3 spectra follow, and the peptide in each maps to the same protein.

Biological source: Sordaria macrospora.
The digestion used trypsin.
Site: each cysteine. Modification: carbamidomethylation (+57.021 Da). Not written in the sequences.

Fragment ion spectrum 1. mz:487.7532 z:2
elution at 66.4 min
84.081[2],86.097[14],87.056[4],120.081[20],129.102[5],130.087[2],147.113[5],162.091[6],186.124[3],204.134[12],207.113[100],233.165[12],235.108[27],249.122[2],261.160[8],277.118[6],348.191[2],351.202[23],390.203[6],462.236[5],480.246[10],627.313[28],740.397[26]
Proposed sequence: SFLFEFGK (99%)
Labelled peaks:
84.081 K-NH3 immonium
86.097 L/I immonium
120.081 F immonium
129.102 y1-H2O
130.087 y1-NH3
147.113 y1
186.124 y2-H2O
204.134 y2
207.113 a2
233.165 int FL-CO
235.108 b2
249.122 int FE-CO
261.160 int FL
277.118 int FE
348.191 b3
351.202 y3
390.203 int LFE
462.236 y4-H2O
480.246 y4
627.313 y5
740.397 y6

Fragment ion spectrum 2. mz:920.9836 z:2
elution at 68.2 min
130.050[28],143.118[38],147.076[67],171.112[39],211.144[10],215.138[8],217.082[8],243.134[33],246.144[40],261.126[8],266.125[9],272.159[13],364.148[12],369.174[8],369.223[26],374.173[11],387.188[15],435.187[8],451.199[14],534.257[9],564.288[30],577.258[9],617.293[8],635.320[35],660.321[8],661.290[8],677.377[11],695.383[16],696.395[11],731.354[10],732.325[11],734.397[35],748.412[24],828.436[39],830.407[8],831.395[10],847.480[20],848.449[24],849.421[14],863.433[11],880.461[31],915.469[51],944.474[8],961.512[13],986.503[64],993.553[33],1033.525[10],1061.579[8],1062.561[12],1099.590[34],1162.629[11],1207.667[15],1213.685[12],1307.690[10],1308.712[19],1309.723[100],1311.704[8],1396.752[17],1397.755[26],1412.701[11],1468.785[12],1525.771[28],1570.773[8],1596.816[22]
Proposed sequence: LEMASPLLASPAQYPPR (99%)
Labelled peaks:
215.138 a2
243.134 b2
272.159 int LAS
369.223 y3
374.173 b3
734.397 y14++
828.436 y7
915.469 y8
986.503 y9
1099.590 y10
1309.723 y12
1396.752 y13
1397.755 y13 M+1

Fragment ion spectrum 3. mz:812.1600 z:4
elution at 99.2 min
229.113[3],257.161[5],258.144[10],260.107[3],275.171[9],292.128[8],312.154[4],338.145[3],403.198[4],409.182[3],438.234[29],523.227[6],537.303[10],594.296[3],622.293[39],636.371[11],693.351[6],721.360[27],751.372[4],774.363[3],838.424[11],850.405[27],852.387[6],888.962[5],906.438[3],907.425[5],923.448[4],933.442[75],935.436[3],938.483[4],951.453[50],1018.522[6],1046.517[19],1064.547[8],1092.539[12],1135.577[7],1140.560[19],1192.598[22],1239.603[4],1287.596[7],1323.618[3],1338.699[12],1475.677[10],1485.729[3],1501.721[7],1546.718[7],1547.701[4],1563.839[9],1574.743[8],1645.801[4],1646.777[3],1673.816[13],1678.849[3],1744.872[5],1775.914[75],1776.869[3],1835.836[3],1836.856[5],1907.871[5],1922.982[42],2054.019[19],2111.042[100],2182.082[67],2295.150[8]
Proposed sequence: AEHANVVETLAGMFPDLDRDIISDVVYQK (99%)
Labelled peaks:
257.161 y2-H2O
258.144 y2-NH3
260.107 int AGM
275.171 y2
292.128 int YQ
338.145 b3
409.182 b4
438.234 y3
523.227 b5
537.303 y4
594.296 a6
622.293 b6
636.371 y5
721.360 b7
838.424 y7
850.405 b8
933.442 b9-H2O
951.453 b9
1046.517 b10-H2O
1135.577 b11
1192.598 b12
1239.603 b23-NH3++
1563.839 y13
1678.849 y14
1775.914 y15
1922.982 y16
2054.019 y17
2111.042 y18
2182.082 y19

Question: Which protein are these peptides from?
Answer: Vacuolar protein sorting-associated protein 9a (SMACR_00836, A0A8S9A3A3).

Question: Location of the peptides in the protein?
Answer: LEMASPLLASPAQYPPR (183-199), SFLFEFGK (315-322), AEHANVVETLAGMFPDLDRDIISDVVYQK (711-739).

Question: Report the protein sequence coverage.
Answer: The covered part amounts to 54 of 755 residues (7%).